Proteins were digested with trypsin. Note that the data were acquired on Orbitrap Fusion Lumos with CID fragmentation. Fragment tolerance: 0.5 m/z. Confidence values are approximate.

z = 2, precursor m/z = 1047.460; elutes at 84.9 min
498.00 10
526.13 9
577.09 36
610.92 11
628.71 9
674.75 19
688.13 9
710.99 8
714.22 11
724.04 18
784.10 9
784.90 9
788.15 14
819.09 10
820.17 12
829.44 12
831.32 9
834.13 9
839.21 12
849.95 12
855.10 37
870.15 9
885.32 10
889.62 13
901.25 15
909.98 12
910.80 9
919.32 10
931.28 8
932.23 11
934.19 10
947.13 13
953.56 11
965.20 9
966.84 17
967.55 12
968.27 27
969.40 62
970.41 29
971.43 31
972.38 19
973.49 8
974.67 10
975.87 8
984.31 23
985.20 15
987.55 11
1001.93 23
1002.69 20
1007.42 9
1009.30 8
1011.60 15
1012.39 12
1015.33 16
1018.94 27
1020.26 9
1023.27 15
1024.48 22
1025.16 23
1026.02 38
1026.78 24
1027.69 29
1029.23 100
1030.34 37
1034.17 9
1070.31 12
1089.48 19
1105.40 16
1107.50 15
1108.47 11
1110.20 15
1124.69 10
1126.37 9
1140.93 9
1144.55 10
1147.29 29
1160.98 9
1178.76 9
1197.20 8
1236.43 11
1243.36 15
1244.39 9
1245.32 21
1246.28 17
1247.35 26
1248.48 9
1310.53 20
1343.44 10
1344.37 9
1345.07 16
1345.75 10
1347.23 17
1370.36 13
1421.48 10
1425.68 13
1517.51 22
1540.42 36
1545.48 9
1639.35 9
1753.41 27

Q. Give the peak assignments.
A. 577.09 y5 | 724.04 y6 +M[+15.9949] | 855.10 y7 +M | 984.31 y8 +E | 1147.29 y9 +Y | 1310.53 y10 +Y | 1540.42 y12 +DD | 1639.35 y13 +V | 1753.41 y14 +N | 784.10 b8 | 1110.20 b10 +YY | 1370.36 b12 +EM | 1517.51 b13 +M[+15.9949] | 526.13 a6 | 985.20 y8 iso1

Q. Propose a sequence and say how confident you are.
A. IAGVNVDDYYEMM[+15.9949]PGFEK (90%) / IAGVNVDDYYEM[+15.9949]MPGFEK (5%)

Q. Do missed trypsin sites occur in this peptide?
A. There are none.

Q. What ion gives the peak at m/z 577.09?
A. m/z 577.09: y5, the last 5 residues (PGFEK), charge 1+.